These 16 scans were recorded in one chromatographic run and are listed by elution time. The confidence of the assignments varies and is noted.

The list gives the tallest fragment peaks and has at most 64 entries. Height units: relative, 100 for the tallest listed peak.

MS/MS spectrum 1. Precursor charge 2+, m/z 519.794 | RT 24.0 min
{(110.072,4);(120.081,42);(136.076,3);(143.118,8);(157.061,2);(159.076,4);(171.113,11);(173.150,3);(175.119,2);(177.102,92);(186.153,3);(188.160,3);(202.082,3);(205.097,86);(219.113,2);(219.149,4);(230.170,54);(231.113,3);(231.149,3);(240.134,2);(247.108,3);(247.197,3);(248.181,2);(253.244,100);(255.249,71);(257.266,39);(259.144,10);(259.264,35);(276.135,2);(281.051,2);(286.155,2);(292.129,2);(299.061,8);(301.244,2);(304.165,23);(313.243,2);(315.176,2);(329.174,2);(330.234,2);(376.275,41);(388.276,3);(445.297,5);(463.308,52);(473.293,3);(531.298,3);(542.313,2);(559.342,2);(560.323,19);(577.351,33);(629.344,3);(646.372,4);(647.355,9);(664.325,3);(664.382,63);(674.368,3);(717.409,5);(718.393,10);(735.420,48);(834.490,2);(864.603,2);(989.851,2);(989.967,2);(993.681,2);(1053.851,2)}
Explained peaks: 120.081 is imm. F, 143.118 is int(VA-CO), 159.076 is int(AS), 171.113 is int(VA), 177.102 is a2, 202.082 is int(SN), 205.097 is b2, 230.170 is tag ion, 286.155 is b3-H2O, 304.165 is b3, 376.275 is y1, 445.297 is y2-H2O, 463.308 is y2, 559.342 is y3-H2O, 560.323 is y3-NH3, 577.351 is y3, 646.372 is y4-H2O, 647.355 is y4-NH3, 664.382 is y4, 717.409 is y5-H2O, 718.393 is y5-NH3, 735.420 is y5, 834.490 is y6
First choice: GFVASNSK[TMT6plex], high, 99%
Mods: a TMT 6/10/11-plex tag on K8
Residues the ladder does not order: G1-F2

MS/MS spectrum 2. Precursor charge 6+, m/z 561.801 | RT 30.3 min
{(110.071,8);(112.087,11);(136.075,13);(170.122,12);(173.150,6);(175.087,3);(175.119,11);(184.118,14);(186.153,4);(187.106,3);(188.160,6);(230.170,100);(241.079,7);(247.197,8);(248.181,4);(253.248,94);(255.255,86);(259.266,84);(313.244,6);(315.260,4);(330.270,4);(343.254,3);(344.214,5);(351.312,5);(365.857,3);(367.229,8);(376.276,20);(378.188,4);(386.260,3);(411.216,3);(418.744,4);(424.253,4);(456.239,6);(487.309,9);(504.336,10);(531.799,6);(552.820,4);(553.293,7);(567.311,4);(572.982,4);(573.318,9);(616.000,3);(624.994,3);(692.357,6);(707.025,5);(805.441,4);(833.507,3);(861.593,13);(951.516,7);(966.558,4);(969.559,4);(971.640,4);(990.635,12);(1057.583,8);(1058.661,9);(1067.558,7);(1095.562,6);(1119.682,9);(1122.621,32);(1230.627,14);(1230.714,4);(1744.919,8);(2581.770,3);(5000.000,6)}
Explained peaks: 110.071 is imm. H, 112.087 is imm. R-NH3, 136.075 is imm. Y, 184.118 is b1^2, 230.170 is tag ion, 365.857 is b7^3, 367.229 is b1, 376.276 is y1, 378.188 is b4^2, 424.253 is b2, 456.239 is b5^2, 487.309 is y2-NH3, 504.336 is y2, 553.293 is b3, 861.593 is y3, 990.635 is y4, 1067.558 is a7, 1095.562 is b7, 1119.682 is y5, 1230.714 is y6-H2O, 1744.919 is b10
First choice: [TMT6plex]-HGEW[Oxidation]RPSYEK[TMT6plex]EEDEEEK[TMT6plex]QK[TMT6plex], fairly high, 90%
Mods: a TMT 6/10/11-plex tag on the N-terminus, oxidation on W4, a TMT 6/10/11-plex tag on K10, a TMT 6/10/11-plex tag on K17 and a TMT 6/10/11-plex tag on K19
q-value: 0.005
Residues the ladder does not order: P6-S7, Y8-K10, E11-E14

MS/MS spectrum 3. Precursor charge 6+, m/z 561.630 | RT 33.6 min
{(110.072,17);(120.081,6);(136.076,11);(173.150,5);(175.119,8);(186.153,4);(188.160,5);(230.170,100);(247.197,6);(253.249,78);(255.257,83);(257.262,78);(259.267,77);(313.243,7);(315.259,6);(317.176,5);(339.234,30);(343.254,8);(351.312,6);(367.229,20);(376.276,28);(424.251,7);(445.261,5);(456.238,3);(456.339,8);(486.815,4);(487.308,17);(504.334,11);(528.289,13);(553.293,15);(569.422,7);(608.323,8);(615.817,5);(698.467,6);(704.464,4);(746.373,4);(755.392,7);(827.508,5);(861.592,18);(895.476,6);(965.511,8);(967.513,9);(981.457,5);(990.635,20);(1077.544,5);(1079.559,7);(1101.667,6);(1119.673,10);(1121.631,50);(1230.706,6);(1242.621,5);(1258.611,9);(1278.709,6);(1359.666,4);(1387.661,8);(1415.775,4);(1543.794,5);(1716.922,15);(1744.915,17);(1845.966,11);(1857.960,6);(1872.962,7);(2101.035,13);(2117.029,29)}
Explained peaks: 110.072 is imm. H, 136.076 is imm. Y, 230.170 is tag ion, 339.234 is a1, 367.229 is b1, 376.276 is y1, 424.251 is b2, 456.238 is b5^2, 486.815 is y4-H2O^2, 487.308 is y2-NH3, 504.334 is y2, 553.293 is b3, 861.592 is y3, 990.635 is y4, 1077.544 is b7-H2O, 1101.667 is y5-H2O, 1119.673 is y5, 1230.706 is y6-H2O, 1258.611 is b8, 1359.666 is a9, 1387.661 is b9, 1716.922 is a10, 1744.915 is b10, 1872.962 is b11, 2117.029 is b13
First choice: [TMT6plex]-HGEW[Oxidation]RPSYEK[TMT6plex]QEDEEEK[TMT6plex]QK[TMT6plex], very low, 35% / [TMT6plex]-HGEWRP[Oxidation]SYEK[TMT6plex]QEDEEEK[TMT6plex]QK[TMT6plex], very low, 35%
Positional isomers that this scan does not fully resolve.

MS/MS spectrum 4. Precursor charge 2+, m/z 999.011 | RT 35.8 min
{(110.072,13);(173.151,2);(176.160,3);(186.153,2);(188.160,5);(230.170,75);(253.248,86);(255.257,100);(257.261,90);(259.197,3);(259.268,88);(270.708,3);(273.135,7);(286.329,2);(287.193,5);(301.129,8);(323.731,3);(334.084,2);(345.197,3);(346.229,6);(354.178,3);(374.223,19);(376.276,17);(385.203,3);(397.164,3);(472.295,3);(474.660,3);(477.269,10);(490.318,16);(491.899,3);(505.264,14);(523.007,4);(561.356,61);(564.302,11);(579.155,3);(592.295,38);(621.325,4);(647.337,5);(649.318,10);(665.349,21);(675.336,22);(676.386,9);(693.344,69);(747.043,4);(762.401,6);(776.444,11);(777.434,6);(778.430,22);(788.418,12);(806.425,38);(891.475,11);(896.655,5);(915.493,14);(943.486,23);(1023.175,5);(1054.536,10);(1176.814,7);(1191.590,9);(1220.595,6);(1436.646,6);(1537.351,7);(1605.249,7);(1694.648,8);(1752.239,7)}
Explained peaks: 110.072 is imm. H, 230.170 is tag ion, 259.197 is a1, 287.193 is b1, 346.229 is a2, 374.223 is b2, 376.276 is y1, 477.269 is a3, 490.318 is y2, 505.264 is b3, 561.356 is y3, 564.302 is a4, 592.295 is b4, 665.349 is a5, 675.336 is b5-H2O, 676.386 is y4, 693.344 is b5, 777.434 is y5, 778.430 is a6, 788.418 is b6-H2O, 806.425 is b6, 891.475 is y6, 915.493 is a7, 943.486 is b7, 1054.536 is y7, 1191.590 is y8, 1220.595 is b9
First choice: [TMT6plex]-GSMSTIHYNTN[Deamidated]ANK[TMT6plex], high, 99%
Mods: a TMT 6/10/11-plex tag on the N-terminus, deamidation on N11 and a TMT 6/10/11-plex tag on K14
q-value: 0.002
Protein match: p54 protein (p54, O49927)
Organism: Pisum sativum
Residues the ladder does not order: none

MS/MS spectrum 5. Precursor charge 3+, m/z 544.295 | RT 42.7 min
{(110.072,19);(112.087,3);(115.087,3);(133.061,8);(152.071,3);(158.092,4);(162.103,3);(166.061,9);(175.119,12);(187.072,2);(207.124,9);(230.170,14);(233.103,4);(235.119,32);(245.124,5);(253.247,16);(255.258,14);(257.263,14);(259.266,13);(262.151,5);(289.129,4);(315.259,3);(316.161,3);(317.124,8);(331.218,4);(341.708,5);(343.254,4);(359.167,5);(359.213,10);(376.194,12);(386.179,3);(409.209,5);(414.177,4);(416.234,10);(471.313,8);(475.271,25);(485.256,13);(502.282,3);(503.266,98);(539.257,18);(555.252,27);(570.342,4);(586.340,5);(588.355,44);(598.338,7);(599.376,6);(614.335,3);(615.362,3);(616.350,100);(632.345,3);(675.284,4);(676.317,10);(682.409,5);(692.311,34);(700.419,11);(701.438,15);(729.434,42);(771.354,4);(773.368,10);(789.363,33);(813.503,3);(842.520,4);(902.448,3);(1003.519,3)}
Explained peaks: 110.072 is imm. H, 112.087 is imm. R-NH3, 158.092 is y1-NH3, 175.119 is y1, 230.170 is tag ion, 245.124 is y2-NH3, 262.151 is y2, 289.129 is int(H[Oxidation]Y-CO), 317.124 is int(H[Oxidation]Y), 331.218 is a1, 359.167 is y3-NH3, 359.213 is b1, 376.194 is y3, 386.179 is y6-H2O^2, 414.177 is int(PH[Oxidation]Y), 416.234 is b2, 475.271 is a3, 485.256 is b3-H2O, 503.266 is b3, 539.257 is y4, 588.355 is a4, 598.338 is b4-H2O, 616.350 is b4, 675.284 is y5-NH3, 692.311 is y5, 701.438 is a5, 729.434 is b5, 771.354 is y6-H2O, 789.363 is y6, 842.520 is b6, 902.448 is y7
First choice: [TMT6plex]-EGSLLLPH[Oxidation]YNSR, very low, 35% / [TMT6plex]-EGSILLPH[Oxidation]YNSR, very low, 35%
The I/L forms fit the peaks equally well.

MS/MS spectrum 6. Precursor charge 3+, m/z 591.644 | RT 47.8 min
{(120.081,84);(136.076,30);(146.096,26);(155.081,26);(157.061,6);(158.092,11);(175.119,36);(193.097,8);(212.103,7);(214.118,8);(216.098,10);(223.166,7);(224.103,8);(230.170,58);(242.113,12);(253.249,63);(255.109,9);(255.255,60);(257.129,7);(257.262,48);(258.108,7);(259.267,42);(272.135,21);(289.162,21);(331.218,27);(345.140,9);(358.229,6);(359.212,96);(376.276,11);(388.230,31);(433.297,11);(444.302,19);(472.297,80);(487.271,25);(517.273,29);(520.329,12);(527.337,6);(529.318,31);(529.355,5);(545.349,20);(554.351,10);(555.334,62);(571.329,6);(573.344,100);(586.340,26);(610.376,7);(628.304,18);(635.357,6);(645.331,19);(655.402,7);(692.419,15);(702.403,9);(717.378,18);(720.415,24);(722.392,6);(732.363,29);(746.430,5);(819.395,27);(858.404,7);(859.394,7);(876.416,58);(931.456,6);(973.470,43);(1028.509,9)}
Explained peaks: 136.076 is imm. Y, 230.170 is tag ion, 358.229 is b1, 376.276 is y1, 433.297 is y2, 487.271 is b2, 520.329 is y3, 586.340 is b3, 635.357 is y4, 717.378 is b4, 722.392 is y5
First choice: [TMT6plex]-QEVMIGYSDSGK[TMT6plex] isolated at M+1, fairly high, 90%
Mods: a TMT 6/10/11-plex tag on the N-terminus and a TMT 6/10/11-plex tag on K12
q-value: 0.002
Residues the ladder does not order: I5-Y7

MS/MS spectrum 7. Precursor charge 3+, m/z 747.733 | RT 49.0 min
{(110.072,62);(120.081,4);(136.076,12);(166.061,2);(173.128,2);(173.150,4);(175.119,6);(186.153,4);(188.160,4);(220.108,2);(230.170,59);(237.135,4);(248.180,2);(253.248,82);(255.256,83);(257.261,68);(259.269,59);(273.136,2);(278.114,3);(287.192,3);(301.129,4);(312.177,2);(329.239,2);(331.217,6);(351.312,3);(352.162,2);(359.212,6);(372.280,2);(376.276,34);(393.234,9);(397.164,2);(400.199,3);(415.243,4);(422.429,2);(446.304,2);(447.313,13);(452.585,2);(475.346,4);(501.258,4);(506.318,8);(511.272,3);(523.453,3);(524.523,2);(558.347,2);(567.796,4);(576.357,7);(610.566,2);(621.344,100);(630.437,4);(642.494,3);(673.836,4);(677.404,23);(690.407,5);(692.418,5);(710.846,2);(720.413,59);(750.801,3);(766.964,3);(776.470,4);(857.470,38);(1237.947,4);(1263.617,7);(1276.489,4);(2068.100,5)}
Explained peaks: 110.072 is imm. H, 136.076 is imm. Y, 230.170 is tag ion, 237.135 is int(VH), 273.136 is int(HY-CO), 278.114 is int(YN), 301.129 is int(HY), 352.162 is int(DVH), 376.276 is y1, 393.234 is b1, 400.199 is int(VHY), 447.313 is y2, 506.318 is b2, 558.347 is y3-H2O, 567.796 is b7^2, 576.357 is y3, 621.344 is b3, 673.836 is b9-H2O^2, 677.404 is y4, 692.418 is a4, 720.413 is b4, 776.470 is y5, 857.470 is b5, 1263.617 is b8
First choice: [TMT6plex]-YIDVHYNETTVTEAK[TMT6plex], high, 99%
Mods: a TMT 6/10/11-plex tag on the N-terminus and a TMT 6/10/11-plex tag on K15
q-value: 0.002
Residues the ladder does not order: Y6-N7

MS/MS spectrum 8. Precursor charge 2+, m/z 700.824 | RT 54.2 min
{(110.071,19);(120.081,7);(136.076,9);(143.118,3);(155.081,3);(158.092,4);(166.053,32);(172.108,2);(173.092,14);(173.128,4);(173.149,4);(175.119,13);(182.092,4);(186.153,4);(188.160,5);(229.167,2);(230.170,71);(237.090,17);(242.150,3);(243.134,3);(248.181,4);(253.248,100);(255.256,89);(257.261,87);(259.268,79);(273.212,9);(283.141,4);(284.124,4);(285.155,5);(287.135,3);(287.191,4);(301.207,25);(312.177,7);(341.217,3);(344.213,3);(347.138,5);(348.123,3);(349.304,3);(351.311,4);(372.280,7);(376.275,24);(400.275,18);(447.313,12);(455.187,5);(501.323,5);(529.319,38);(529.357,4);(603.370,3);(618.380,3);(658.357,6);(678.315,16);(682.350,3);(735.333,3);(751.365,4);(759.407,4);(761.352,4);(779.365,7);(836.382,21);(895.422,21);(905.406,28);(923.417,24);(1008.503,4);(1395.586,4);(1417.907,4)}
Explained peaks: 166.053 is y1, 173.092 is y2-CH4SO, 230.170 is tag ion, 237.090 is y2, 273.212 is a1, 301.207 is b1, 347.138 is y3-H2O, 348.123 is y3-NH3, 372.280 is a2, 400.275 is b2, 501.323 is a3, 529.319 is b3, 678.315 is b4, 751.365 is a5, 761.352 is b5-H2O, 779.365 is b5, 836.382 is b6, 895.422 is a7, 905.406 is b7-H2O, 923.417 is b7
First choice: [+229.1629]-AVEC[+45.9877]TGSIQAM[+15.9949], fairly high, 90%

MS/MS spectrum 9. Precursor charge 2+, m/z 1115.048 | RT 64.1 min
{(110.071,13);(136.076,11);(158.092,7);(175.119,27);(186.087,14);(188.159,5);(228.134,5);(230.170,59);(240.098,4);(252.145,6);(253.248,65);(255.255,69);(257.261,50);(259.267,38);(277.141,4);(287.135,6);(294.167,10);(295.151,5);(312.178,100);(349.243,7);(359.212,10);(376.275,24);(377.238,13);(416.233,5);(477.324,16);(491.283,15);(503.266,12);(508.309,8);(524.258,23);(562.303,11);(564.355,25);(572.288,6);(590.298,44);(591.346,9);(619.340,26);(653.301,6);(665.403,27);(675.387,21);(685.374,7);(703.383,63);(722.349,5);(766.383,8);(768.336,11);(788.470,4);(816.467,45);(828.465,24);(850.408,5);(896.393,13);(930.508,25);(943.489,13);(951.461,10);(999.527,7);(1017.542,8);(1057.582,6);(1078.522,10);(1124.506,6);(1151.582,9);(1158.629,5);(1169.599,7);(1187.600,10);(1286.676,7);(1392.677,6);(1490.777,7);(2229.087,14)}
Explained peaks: 110.071 is imm. H, 158.092 is y1-NH3, 175.119 is y1, 230.170 is tag ion, 294.167 is y2-H2O, 295.151 is y2-NH3, 312.178 is y2, 349.243 is a1, 377.238 is b1, 491.283 is b2, 524.258 is y4, 591.346 is a3, 619.340 is b3, 653.301 is y5, 722.349 is b4, 766.383 is y6, 850.408 is b5, 951.461 is y8, 1078.522 is b7, 1151.582 is y10, 1392.677 is b10, 2229.087 is precursor
First choice: [+229.1629]-FNQCQLDSINALEPDHR, fairly high, 90%

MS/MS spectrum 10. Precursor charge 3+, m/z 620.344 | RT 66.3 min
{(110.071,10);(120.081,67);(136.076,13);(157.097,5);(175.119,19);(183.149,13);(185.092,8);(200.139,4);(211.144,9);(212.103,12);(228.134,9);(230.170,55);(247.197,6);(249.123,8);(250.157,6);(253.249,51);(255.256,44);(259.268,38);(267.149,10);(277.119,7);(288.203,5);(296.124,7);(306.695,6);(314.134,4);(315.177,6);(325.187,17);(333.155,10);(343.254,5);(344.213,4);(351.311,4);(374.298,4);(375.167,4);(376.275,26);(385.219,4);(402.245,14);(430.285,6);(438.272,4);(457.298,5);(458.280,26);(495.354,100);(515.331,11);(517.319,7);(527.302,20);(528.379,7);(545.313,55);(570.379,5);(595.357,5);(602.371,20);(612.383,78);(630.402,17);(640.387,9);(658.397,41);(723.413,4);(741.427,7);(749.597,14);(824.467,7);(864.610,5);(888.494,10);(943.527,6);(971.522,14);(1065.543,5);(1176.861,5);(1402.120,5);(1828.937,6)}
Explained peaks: 120.081 is imm. F, 157.097 is int(PS-CO), 175.119 is y1, 183.149 is int(LP-CO), 185.092 is int(PS), 200.139 is int(IN-CO), 211.144 is int(LP), 228.134 is int(IN), 230.170 is tag ion, 249.123 is int(EF-CO), 277.119 is int(EF), 288.203 is y2, 296.124 is int(PSE-H2O), 306.695 is y5^2, 314.134 is int(PSE), 325.187 is int(PIN), 385.219 is y3-NH3, 402.245 is y3, 430.285 is a1, 438.272 is int(PINL), 458.280 is b1, 515.331 is y4, 517.319 is a2, 527.302 is b2-H2O, 545.313 is b2, 595.357 is y5-NH3, 612.383 is y5, 630.402 is a3, 640.387 is b3-H2O, 658.397 is b3, 723.413 is y6-H2O, 741.427 is y6, 824.467 is b5-H2O, 888.494 is y7, 943.527 is a6, 971.522 is b6
First choice: [TMT6plex]-K[Succinyl]SLPSEFEPINLR, fairly high, 90%
Mods: a TMT 6/10/11-plex tag on the N-terminus and succinylation on K1
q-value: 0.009
Residues the ladder does not order: P4-E6

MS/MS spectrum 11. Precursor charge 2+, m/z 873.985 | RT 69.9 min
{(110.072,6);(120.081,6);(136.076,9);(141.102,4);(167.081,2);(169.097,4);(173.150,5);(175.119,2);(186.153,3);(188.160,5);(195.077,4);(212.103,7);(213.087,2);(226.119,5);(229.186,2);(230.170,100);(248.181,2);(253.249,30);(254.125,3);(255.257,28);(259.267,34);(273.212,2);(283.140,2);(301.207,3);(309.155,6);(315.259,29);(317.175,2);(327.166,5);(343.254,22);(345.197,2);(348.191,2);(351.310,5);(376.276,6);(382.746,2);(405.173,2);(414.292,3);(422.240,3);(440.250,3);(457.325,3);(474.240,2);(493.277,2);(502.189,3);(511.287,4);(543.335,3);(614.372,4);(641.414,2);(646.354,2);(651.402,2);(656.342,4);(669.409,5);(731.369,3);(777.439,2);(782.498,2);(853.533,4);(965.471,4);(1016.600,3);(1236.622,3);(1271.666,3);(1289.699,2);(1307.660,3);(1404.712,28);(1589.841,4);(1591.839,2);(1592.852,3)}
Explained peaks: 136.076 is imm. Y, 226.119 is int(PAG), 230.170 is tag ion, 315.259 is a1, 327.166 is int(PAGT), 343.254 is b1, 348.191 is int(IAY), 405.173 is y3, 440.250 is int(PAGTI), 502.189 is y4-NH3, 511.287 is int(PAGTIA), 641.414 is a5, 651.402 is b5-H2O, 669.409 is b5, 731.369 is y6, 782.498 is b6, 853.533 is b7, 965.471 is y8, 1016.600 is b8, 1236.622 is y11, 1307.660 is y12, 1404.712 is y13
First choice: [TMT6plex]-LPAGTIAYLVNRDD, high, 99%
Mods: a TMT 6/10/11-plex tag on the N-terminus
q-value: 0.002
Residues the ladder does not order: G4-T5, L9-N11, R12-D14

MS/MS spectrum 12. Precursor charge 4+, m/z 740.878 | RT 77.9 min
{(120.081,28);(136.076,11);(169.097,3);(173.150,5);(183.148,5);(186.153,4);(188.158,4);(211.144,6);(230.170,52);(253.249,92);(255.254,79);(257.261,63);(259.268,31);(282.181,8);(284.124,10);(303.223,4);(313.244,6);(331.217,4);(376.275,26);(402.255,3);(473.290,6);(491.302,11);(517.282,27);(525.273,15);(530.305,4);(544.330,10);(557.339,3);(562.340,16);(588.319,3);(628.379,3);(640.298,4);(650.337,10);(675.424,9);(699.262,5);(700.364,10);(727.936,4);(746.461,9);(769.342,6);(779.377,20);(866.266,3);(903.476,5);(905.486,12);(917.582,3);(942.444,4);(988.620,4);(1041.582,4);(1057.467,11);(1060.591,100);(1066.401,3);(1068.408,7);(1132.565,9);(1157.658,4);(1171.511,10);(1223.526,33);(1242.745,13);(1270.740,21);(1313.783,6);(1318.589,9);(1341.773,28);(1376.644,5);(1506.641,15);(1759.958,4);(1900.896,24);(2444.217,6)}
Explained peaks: 120.081 is imm. F, 230.170 is tag ion, 282.181 is int(PLA), 303.223 is a1, 331.217 is b1, 376.275 is y1, 402.255 is b2, 473.290 is b5^2, 517.282 is b3, 525.273 is y2, 544.330 is int(DAK[+229.1629]), 588.319 is b4, 640.298 is y3, 727.936 is b10^2, 769.342 is y4, 942.444 is y15-NH3^2, 1157.658 is b7, 1242.745 is a8, 1270.740 is b8, 1313.783 is a9, 1341.773 is b9, 1506.641 is y11, 1759.958 is b13, 1900.896 is y15, 2444.217 is y18
First choice: [TMT6plex]-TADAK[TMT6plex]DPLAIPADLGFDEDC[Methylthio]K[TMT6plex] with a sodium ion in place of a proton (+21.982 Da) (unlocalised), low, 40%

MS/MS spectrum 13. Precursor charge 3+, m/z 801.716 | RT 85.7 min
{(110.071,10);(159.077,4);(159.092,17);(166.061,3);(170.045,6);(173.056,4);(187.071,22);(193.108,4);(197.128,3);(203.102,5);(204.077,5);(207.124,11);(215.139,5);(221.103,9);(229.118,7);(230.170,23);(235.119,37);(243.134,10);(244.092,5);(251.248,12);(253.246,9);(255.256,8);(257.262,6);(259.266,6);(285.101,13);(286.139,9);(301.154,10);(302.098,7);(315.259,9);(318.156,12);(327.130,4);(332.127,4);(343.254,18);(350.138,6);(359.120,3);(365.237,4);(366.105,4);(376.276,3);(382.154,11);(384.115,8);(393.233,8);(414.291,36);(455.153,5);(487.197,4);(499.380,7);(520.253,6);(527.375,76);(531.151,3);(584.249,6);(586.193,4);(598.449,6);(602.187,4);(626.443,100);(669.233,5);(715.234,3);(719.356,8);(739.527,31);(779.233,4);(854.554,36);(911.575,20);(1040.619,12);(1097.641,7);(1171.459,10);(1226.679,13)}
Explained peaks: 110.071 is imm. H, 159.077 is int(GE-CO), 173.056 is int(DG), 187.071 is int(GE), 203.102 is y2, 207.124 is int(PH-CO), 215.139 is int(EL-CO), 229.118 is int(ID), 230.170 is tag ion, 235.119 is int(PH), 243.134 is int(EL), 244.092 is int(GEG), 285.101 is int(HM[+15.9949]), 286.139 is y3-CH4SO, 302.098 is int(DGE), 315.259 is a1, 332.127 is y3-H2O, 343.254 is b1, 350.138 is y3, 359.120 is int(DGEG), 382.154 is int(PHM[+15.9949]), 384.115 is int(C[+45.9877]PH), 414.291 is b2, 455.153 is int(AC[+45.9877]PH), 487.197 is y4, 499.380 is a3, 520.253 is y5-CH4SO, 527.375 is b3, 531.151 is int(C[+45.9877]PHM[+15.9949]), 584.249 is y5, 598.449 is a4, 626.443 is b4, 715.234 is y6-H2O, 739.527 is b5, 854.554 is b6, 911.575 is b7, 1040.619 is b8, 1097.641 is b9, 1226.679 is b10
First choice: [+229.1629]-IALVIDGEGELEMAC[+45.9877]PHM[+15.9949]PS, fairly high, 90%
Protein match: p54 protein (p54, O49927)
Organism: Pisum sativum

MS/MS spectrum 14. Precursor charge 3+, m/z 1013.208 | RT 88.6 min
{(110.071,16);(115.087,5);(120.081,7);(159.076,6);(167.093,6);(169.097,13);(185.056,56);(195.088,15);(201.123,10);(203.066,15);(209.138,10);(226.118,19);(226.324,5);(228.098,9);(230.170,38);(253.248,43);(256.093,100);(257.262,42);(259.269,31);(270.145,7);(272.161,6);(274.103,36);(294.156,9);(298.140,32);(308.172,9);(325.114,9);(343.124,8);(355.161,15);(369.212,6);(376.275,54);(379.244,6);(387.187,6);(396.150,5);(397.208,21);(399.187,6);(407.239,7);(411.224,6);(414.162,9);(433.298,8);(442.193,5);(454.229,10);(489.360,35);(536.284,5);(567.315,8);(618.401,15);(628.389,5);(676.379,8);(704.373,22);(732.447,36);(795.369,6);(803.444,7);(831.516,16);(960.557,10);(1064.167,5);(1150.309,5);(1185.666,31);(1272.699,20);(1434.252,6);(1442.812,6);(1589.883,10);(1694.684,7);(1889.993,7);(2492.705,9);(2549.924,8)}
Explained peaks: 110.071 is imm. H, 120.081 is imm. F, 159.076 is int(SA), 167.093 is int(GH-CO), 169.097 is int(PA), 185.056 is b2-H2O, 195.088 is int(GH), 201.123 is int(IS), 203.066 is b2, 226.118 is int(PQ), 230.170 is tag ion, 256.093 is b3-H2O, 270.145 is int(ATP), 272.161 is int(SAI), 274.103 is b3, 294.156 is int(GHV), 298.140 is int(PAE), 308.172 is int(LGH), 355.161 is int(PQE), 376.275 is y1, 387.187 is b4, 397.208 is int(PAEV), 399.187 is int(TPAE), 407.239 is int(VLGH), 442.193 is int(SPQE), 454.229 is int(PQEV), 489.360 is y2, 567.315 is int(PAEVLG), 618.401 is y3, 732.447 is y4, 831.516 is y5, 960.557 is y6, 1185.666 is y8, 1272.699 is y9, 1442.812 is y11, 1589.883 is y12
First choice: DSAISATPAEVLGHVFGLSPQEVNELK[TMT6plex], high, 99%
Mods: a TMT 6/10/11-plex tag on K27
Protein match: Cupin type-1 domain-containing protein (KIW84_032049, A0A9D4XTC5)
Organism: Pisum sativum
Residues the ladder does not order: D1-S2, S5-V15, G17-L18, P20-Q21

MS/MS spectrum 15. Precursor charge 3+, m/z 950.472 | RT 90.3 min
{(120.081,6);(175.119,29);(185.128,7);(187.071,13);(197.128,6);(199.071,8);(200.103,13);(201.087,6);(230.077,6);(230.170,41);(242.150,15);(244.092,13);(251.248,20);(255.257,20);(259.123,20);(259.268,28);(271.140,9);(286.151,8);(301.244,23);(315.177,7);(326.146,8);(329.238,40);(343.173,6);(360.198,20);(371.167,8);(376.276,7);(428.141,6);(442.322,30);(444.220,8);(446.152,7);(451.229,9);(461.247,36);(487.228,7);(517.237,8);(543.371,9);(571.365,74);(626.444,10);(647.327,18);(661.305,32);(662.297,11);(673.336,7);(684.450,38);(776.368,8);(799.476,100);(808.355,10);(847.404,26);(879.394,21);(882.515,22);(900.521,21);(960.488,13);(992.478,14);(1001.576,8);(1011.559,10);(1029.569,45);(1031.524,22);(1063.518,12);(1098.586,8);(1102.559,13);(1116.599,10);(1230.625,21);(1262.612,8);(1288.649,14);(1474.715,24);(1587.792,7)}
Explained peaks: no assignments
First choice: unassigned

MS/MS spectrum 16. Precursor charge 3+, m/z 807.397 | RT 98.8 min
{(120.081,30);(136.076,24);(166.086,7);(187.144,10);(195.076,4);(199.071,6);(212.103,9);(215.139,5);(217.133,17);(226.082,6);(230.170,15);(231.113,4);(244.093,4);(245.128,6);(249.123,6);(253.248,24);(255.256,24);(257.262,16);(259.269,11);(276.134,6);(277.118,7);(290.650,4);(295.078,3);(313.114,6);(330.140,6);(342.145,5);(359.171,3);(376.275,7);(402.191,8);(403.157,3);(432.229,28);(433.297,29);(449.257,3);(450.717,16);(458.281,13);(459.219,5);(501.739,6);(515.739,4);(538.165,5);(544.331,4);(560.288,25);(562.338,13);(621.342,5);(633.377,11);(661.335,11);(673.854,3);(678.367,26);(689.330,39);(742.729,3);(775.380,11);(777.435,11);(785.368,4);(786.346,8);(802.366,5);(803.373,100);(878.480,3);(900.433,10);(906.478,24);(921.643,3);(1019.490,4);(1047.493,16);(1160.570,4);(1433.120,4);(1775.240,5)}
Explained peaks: 120.081 is imm. F, 166.086 is y1, 230.170 is tag ion, 330.140 is int(SNQ), 359.171 is int(NPF), 432.229 is b2, 560.288 is b3, 661.335 is a4, 689.330 is b4, 775.380 is a5, 785.368 is b5-H2O, 786.346 is b5-NH3, 803.373 is b5, 900.433 is b6, 1047.493 is b7, 1160.570 is b8
First choice: [TMT6plex]-SDQENPFIFESNQFQTLF, fairly high, 90%
Mods: a TMT 6/10/11-plex tag on the N-terminus
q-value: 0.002
Protein match: Cupin type-1 domain-containing protein (KIW84_056028, A0A9D4X1R0)
Organism: Pisum sativum
Residues the ladder does not order: S1-D2, F9-L17

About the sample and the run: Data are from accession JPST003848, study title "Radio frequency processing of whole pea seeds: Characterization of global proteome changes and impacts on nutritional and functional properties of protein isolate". Organism: Lathyrus oleraceus subsp. oleraceus. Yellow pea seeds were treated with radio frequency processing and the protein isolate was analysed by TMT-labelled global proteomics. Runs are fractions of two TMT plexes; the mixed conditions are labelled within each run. Conditions of this sample: material: seed protein isolate. Digestion of the proteins employed trypsin. What were the spectra measured on? Q Exactive.